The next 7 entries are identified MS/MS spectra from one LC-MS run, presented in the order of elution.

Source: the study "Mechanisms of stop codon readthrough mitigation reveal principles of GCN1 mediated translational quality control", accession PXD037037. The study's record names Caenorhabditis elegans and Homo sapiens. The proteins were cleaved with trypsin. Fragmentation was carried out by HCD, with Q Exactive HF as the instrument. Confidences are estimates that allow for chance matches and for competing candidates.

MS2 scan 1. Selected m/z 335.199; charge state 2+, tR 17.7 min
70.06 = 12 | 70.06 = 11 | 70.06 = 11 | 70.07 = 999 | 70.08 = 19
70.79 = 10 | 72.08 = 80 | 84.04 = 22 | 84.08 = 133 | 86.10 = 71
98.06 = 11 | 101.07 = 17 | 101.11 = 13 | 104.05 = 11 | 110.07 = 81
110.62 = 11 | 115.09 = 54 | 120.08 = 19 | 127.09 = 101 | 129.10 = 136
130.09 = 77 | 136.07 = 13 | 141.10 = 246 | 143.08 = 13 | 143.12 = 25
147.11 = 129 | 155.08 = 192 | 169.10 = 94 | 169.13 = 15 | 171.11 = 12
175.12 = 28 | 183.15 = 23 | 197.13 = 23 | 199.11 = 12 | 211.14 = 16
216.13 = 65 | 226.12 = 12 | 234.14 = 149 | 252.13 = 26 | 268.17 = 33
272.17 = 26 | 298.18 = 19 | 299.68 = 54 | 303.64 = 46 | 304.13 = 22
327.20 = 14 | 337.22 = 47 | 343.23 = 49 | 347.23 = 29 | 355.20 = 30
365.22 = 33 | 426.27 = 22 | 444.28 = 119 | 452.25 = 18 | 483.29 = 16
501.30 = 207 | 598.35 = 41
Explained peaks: 147.11 (y1 +K), 234.14 (y2 +S), 347.23 (y3 +L), 444.28 (y4 +P), 501.30 (y5 +G), 598.35 (y6 +P), 299.68 (y6²⁺), 169.10 (b2 +AP), 226.12 (b3 +G), 129.10 (y1-H2O), 130.09 (y1-NH3), 216.13 (y2-H2O), 426.27 (y4-H2O), 483.29 (y5-H2O), 141.10 (a2), 127.09 (int PG-CO), 155.08 (int PG), 183.15 (int PL-CO), 211.14 (int PL), 252.13 (int PGP), 268.17 (int GPL), 355.20 (int GPLS), 365.22 (int PGPL), 70.07 (P immonium), 84.08 (K-NH3 immonium), 86.10 (L/I immonium), 101.11 (K immonium)
Peptide: APGPLSK, 0.99

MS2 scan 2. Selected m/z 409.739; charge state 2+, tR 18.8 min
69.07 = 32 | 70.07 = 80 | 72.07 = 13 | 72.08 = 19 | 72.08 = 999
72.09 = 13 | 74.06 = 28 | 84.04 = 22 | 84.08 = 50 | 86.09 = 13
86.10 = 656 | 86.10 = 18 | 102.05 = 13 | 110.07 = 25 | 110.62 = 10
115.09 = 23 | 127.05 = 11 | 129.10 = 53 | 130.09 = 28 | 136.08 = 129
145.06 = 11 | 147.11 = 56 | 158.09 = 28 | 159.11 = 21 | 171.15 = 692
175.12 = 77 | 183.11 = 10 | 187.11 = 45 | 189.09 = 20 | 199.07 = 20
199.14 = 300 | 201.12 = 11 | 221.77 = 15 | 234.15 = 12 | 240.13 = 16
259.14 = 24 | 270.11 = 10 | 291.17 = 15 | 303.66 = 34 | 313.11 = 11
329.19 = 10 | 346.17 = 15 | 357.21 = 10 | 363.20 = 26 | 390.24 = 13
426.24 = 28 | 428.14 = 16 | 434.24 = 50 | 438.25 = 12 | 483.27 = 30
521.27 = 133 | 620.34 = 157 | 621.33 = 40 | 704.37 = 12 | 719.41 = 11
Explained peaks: 175.12 (y1 +R), 363.20 (y3 +ST), 434.24 (y4 +A), 521.27 (y5 +S), 620.34 (y6 +V), 199.14 (b2 +VV), 158.09 (y1-NH3), 259.14 (y2-NH3), 346.17 (y3-NH3), 171.15 (a2), 159.11 (int VS-CO), 187.11 (int VS), 189.09 (int ST), 357.21 (int VVSA), 72.08 (V immonium), 74.06 (T immonium)
Peptide: VVVSASTR, 0.99

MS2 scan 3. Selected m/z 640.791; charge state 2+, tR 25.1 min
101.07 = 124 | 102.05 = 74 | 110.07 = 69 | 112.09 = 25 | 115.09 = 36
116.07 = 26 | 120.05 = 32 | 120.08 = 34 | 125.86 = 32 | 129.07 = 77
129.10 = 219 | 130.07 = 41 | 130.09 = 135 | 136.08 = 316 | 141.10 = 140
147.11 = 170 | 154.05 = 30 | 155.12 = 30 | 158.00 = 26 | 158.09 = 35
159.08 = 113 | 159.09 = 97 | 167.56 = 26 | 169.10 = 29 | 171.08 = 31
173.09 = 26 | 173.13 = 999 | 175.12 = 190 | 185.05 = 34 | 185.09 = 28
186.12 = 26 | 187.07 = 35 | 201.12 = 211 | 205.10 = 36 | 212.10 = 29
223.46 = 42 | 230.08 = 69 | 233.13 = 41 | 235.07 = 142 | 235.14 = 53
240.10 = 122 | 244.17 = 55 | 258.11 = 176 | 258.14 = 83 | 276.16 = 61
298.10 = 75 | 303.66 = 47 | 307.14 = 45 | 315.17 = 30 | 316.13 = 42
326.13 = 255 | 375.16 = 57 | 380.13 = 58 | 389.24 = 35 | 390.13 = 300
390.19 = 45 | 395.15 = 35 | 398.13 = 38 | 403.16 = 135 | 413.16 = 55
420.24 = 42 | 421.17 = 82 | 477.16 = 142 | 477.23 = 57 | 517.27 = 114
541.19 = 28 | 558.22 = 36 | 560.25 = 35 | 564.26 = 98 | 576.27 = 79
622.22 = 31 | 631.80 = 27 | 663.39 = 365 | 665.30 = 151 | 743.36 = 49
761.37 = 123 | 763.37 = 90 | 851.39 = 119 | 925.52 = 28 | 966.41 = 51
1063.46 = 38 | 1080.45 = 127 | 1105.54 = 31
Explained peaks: 147.11 (y1 +K), 276.16 (y2 +E), 390.19 (y3 +N), 477.23 (y4 +S), 564.26 (y5 +S), 665.30 (y6 +T), 851.39 (y7 +W), 966.41 (y8 +D), 1080.45 (y9 +N), 201.12 (b2 +TV), 315.17 (b3 +N), 129.10 (y1-H2O), 130.09 (y1-NH3), 258.14 (y2-H2O), 413.16 (b4-NH3), 173.13 (a2), 631.80 (precursor-H2O²⁺), 375.16 (int WTS), 403.16 (int DWT), 102.05 (E immonium), 159.09 (W immonium)
Peptide: TVNDWTSSNEK, 0.99

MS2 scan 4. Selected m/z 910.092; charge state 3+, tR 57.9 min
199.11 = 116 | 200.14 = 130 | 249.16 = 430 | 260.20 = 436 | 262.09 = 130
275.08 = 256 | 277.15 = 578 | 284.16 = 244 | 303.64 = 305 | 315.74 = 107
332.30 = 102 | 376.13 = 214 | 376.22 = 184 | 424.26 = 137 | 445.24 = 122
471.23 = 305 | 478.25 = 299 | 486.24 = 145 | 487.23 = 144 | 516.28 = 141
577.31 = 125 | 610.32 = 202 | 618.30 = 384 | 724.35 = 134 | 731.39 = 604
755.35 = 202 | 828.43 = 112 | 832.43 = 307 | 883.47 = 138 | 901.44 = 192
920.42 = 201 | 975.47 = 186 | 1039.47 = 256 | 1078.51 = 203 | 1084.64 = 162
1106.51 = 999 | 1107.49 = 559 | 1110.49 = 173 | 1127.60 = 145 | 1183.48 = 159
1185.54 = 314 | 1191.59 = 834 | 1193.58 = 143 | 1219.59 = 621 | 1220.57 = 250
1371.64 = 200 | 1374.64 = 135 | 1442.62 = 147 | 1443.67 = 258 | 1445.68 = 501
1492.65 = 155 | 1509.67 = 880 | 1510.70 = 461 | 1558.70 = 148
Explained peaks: 478.25 (y4), 577.31 (y5 +V), 724.35 (y6 +M[Oxidation]), 1039.47 (y9 +SNN), 1110.49 (y10 +A), 1509.67 (y14), 755.35 (y14²⁺), 471.23 (b4), 618.30 (b5 +F), 731.39 (b6 +L), 832.43 (b7 +T), 1106.51 (b9 +C[Carbamidomethyl]N), 1219.59 (b10 +I), 975.47 (y9-CH4SO), 1445.68 (y14-CH4SO), 1492.65 (y14-NH3), 1185.54 (y21-NH3²⁺), 1220.57 (y22-H2O²⁺), 1078.51 (a9), 1191.59 (a10), 199.11 (int PT), 262.09 (int TC[Carbamidomethyl]), 275.08 (int C[Carbamidomethyl]N), 376.13 (int TC[Carbamidomethyl]N)
Peptide: RNAEFLTC[Carbamidomethyl]NIPTSNASNNM[Oxidation]VTTEK, 0.90
Probable co-eluting peptide: IYVASVHQDLSDDDIK (2+, m/z 909.45): 260.20 (y2), 277.15 (b2), 376.22 (b3), 920.42 (y8), 1371.64 (y12), 1443.67 (b13), 1558.70 (b14)

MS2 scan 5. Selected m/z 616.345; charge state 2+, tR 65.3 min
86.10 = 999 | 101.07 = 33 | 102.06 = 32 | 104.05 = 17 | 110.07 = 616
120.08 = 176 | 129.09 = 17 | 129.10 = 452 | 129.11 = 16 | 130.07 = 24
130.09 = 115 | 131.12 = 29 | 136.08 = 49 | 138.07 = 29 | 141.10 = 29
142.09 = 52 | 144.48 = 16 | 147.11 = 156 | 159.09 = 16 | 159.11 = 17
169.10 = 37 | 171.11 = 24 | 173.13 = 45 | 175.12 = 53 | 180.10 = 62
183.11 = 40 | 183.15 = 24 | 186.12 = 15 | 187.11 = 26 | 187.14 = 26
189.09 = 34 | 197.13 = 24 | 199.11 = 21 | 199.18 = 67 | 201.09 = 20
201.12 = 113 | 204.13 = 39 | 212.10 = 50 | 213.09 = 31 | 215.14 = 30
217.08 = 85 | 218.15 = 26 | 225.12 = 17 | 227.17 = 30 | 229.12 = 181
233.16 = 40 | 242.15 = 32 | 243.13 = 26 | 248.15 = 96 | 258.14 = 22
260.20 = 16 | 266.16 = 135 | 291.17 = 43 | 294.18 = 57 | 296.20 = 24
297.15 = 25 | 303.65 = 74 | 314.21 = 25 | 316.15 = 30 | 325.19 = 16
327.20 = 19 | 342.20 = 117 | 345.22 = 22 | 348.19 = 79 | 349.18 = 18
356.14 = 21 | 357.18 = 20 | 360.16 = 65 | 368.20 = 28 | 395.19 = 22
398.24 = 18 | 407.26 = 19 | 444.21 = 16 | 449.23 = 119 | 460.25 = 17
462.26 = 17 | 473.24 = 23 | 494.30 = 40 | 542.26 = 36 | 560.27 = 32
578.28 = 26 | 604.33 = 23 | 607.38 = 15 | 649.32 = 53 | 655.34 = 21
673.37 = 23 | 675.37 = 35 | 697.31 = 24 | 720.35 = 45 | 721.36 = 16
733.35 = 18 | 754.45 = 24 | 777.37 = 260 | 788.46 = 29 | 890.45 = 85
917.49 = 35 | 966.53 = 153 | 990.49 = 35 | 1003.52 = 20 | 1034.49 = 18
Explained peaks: 147.11 (y1 +K), 294.18 (y2 +F), 407.26 (y3 +L), 494.30 (y4 +S), 607.38 (y5 +I), 754.45 (y6 +F), 966.53 (y8 +PD), 266.16 (b2 +HK), 129.10 (y1-H2O), 130.09 (y1-NH3), 248.15 (b2-H2O), 721.36 (b6-NH3), 173.13 (int IS-CO), 183.11 (int IS-H2O), 201.12 (int IS), 213.09 (int PD), 296.20 (int ISL-H2O), 314.21 (int ISL), 348.19 (int FIS), 360.16 (int PDF), 473.24 (int PDFI), 86.10 (L/I immonium), 110.07 (H immonium), 120.08 (F immonium)
Peptide: HKPDFISLFK, 0.99

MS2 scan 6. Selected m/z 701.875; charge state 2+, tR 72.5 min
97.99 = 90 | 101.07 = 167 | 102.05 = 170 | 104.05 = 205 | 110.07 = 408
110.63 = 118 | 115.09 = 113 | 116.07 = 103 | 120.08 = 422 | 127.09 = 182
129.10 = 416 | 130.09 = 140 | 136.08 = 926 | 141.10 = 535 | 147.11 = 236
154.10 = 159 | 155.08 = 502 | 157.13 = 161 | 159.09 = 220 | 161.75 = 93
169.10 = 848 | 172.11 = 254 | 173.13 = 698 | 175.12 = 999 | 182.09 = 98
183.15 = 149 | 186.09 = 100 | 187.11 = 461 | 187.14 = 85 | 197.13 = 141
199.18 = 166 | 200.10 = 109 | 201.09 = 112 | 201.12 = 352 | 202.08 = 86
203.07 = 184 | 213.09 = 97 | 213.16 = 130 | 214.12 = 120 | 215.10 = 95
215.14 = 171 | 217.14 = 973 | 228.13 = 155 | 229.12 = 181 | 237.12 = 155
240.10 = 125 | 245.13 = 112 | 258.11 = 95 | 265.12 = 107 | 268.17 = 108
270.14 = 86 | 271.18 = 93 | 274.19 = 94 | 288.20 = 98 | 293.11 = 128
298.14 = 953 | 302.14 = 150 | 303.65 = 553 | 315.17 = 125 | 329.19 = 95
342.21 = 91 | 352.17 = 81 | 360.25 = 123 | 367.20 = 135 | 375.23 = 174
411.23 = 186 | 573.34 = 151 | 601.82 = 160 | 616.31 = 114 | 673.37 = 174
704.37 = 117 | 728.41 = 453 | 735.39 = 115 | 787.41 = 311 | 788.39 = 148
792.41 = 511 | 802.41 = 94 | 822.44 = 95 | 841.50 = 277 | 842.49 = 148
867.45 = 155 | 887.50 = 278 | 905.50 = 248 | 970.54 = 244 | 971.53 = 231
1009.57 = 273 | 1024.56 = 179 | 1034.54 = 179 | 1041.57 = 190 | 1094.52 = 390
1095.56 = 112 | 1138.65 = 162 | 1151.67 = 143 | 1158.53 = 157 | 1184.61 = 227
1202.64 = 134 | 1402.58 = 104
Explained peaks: 175.12 (y1 +R), 288.20 (y2 +L), 375.23 (y3 +S), 735.39 (y6 +NM[Oxidation]V), 792.41 (y7 +G), 905.50 (y8 +L), 1034.54 (y9 +E), 1202.64 (y11 +PA), 601.82 (y11²⁺), 201.12 (b2 +SL), 271.18 (y2-NH3), 728.41 (y7-CH4SO), 841.50 (y8-CH4SO), 887.50 (y8-H2O), 970.54 (y9-CH4SO), 1041.57 (y10-CH4SO), 1184.61 (y11-H2O), 173.13 (a2), 102.05 (E immonium), 104.05 (M immonium)
Peptide: SLPAELGNM[Oxidation]VSLR, 0.90

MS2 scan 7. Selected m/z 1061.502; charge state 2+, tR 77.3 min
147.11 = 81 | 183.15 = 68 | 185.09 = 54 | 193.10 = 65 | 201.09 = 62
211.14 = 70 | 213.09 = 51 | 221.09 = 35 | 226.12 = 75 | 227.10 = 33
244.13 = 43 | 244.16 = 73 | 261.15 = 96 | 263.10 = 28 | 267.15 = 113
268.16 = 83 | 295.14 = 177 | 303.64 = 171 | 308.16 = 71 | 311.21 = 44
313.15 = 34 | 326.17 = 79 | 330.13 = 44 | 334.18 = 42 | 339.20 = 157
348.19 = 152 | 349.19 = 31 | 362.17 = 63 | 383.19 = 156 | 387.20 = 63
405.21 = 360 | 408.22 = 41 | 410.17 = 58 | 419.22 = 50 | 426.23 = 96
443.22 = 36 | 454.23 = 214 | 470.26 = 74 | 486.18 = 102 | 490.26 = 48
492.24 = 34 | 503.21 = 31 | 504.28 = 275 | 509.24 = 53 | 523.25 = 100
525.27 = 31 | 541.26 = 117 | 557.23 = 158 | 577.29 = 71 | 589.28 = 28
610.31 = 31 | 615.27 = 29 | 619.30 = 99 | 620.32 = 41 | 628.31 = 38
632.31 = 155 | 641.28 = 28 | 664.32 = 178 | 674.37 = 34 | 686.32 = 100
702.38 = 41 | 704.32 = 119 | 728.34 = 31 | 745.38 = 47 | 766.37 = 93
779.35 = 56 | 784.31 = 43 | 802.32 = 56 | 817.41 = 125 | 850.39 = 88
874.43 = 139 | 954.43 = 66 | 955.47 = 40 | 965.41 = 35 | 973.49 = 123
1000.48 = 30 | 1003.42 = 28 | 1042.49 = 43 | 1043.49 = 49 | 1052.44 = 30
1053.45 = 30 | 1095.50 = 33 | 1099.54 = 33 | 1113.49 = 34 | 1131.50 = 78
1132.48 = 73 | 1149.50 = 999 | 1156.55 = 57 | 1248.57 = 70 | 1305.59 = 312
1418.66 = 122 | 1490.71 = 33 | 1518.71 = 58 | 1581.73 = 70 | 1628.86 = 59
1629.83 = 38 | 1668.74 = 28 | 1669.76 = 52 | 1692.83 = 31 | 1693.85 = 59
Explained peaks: 147.11 (y1 +K), 261.15 (y2 +N), 348.19 (y3 +S), 419.22 (y4 +A), 490.26 (y5 +A), 577.29 (y6 +S), 664.32 (y7 +S), 779.35 (y8 +D), 850.39 (y9 +A), 965.41 (y10 +D), 1052.44 (y11 +S), 1149.50 (y12 +P), 1248.57 (y13 +V), 1305.59 (y14 +G), 1418.66 (y15 +L), 1581.73 (y16 +Y), 213.09 (b2 +DP), 326.17 (b3 +L), 383.19 (b4 +G), 454.23 (b5 +A), 541.26 (b6 +S), 704.32 (b7 +Y), 817.41 (b8 +L), 874.43 (b9 +G), 973.49 (b10 +V), 244.13 (y2-NH3), 1131.50 (y12-H2O), 1132.48 (y12-NH3), 308.16 (b3-H2O), 523.25 (b6-H2O), 686.32 (b7-H2O), 185.09 (a2), 426.23 (a5), 183.15 (int PL-CO), 211.14 (int PL), 268.16 (int PLG), 334.18 (int YLG), 339.20 (int PLGA), 486.18 (int PSDAD), 1053.45 (y11 13C)
Peptide: DPLGASYLGVPSDADSSAASNK, 0.99